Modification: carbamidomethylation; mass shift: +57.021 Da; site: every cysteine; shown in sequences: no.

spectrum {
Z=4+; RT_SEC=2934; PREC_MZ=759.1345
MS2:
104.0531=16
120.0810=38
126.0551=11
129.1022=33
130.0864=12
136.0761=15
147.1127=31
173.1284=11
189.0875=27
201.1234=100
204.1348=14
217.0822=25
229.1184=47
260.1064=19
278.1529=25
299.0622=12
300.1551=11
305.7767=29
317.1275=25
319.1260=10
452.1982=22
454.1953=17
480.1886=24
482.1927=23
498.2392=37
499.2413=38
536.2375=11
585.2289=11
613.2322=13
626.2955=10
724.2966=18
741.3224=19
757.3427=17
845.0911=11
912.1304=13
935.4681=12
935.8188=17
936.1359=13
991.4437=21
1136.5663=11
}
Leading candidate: DLATVYVDVLKDSGRDYVSQFEGSALGK as its M+1 isotope
Certainty: less likely
Runners-up: DLATVYVDVLKDSGRDYVSQ[+0.9840]FEGSALGK [less likely]
Peak assignments, taking the likeliest candidate:
y(1) 147.1127
y(2) 204.1348
y(23)+++ 845.0911
y(26)+++ 935.4681
b(2) 229.1184
b(3) 300.1551
y(1)-H2O 129.1022
y(1)-NH3 130.0864
a(2) 201.1234
F immonium 120.0810
Y immonium 136.0761

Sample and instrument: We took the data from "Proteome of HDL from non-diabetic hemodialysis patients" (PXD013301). The sample comes from Homo sapiens. Cleavage enzyme: trypsin. Run on Q Exactive.